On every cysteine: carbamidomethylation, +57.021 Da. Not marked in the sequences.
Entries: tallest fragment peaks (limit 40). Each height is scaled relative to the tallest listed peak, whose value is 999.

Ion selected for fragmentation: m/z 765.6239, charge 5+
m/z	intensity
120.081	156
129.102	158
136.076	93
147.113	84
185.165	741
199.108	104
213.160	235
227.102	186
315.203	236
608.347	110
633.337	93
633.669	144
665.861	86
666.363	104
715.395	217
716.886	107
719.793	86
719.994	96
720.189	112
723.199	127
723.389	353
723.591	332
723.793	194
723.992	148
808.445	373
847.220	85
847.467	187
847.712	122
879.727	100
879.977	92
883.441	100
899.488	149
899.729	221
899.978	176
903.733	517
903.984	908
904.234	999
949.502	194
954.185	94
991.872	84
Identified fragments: 147.113 y1 +K, 315.203 y3 +PA, 608.347 y10(2+), 665.861 y11(2+) +D, 715.395 y12(2+) +V, 808.445 y14(2+) +SV, 954.185 y26(3+), 991.872 y27(3+) +L, 723.199 y33(5+), 213.160 b2 +VI, 129.102 y1-H2O, 185.165 a2, 199.108 int. PT, 227.102 int. PE, 120.081 imm(F), 666.363 y11(2+) iso1
Candidate sequences: {"VIPELNGKLTGMAFRVPTANVSVVDLTCRLEKPAK": "highly likely, 90%"}
Chemical formula: C169H287N47O49S2 | Precursor mass error: -0.5 ppm | Protein: Glyceraldehyde-3-phosphate dehydrogenase (GAPDH, P04406) | Protein positions: 220-254 | Protein's organism: Homo sapiens | Precursor neutral mass: 3823.083 Da | Order taken from the database: V1-I2, P3-K8, T10-V21, S22-V23, L26-K32, P33-A34

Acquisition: The sample is from Homo sapiens. Conditions of this sample: material: ejaculated spermatozoa. Proteolysis was carried out with trypsin. Spectra were acquired by HCD fragmentation.